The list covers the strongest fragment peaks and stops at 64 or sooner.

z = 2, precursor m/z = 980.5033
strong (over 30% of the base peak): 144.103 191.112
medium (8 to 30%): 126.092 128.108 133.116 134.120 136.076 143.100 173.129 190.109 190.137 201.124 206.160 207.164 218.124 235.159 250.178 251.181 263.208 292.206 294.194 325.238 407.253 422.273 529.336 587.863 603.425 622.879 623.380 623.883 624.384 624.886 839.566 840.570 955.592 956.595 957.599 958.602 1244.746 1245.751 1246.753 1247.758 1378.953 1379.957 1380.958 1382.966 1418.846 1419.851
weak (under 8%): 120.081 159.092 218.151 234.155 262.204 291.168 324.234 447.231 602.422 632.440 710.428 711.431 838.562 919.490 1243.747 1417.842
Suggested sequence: TVVWNGPMGVFENPTLAK
Match confidence: 0.60
Other contenders: anything else 0.40
Measured neutral mass: 1958.992 Da
Peak assignments: 218.151 is y2 | 529.336 is y5 | 919.490 is y8 | 201.124 is b2 | 173.129 is a2 | 120.081 is imm. F | 159.092 is imm. W

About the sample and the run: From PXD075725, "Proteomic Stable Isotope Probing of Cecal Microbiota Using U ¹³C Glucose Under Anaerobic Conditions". Experimental condition: organism: mouse cecal microbiota; treatment: 100% U-13C glucose labelling; medium: deoxygenated M9 medium with 0.3 g/L sodium thioglycolate; setting: anaerobic incubation. Digested with trypsin. Fragmentation: HCD; instrument: Orbitrap Fusion Lumos.